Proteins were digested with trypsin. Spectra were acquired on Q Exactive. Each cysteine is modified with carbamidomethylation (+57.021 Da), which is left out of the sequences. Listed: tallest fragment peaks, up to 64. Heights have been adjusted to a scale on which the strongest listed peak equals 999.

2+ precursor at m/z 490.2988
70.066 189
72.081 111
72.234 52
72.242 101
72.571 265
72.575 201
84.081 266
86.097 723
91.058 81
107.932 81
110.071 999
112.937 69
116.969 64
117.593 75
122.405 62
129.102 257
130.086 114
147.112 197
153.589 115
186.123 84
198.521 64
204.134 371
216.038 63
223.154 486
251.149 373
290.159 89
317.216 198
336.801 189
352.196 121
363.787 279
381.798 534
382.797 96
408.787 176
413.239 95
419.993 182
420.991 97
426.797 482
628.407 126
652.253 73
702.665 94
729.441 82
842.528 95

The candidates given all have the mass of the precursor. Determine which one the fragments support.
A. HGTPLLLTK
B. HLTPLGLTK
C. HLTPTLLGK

The answer is C. Tally of matched b and y ions: 2 for A, 6 for B and 8 for C.

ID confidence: 99%
Ions assigned:
110.071  imm(H)
86.097  imm(L/I)
223.154  a2+
251.149  b2+
204.134  y2+
84.081  imm(K-NH3)
129.102  y1-H2O+
317.216  y3+
147.112  y1+
70.066  imm(P)
628.407  y6+
352.196  b3+
130.086  y1-NH3+
842.528  y8+
413.239  int. LTPT
186.123  y2-H2O+
729.441  y7+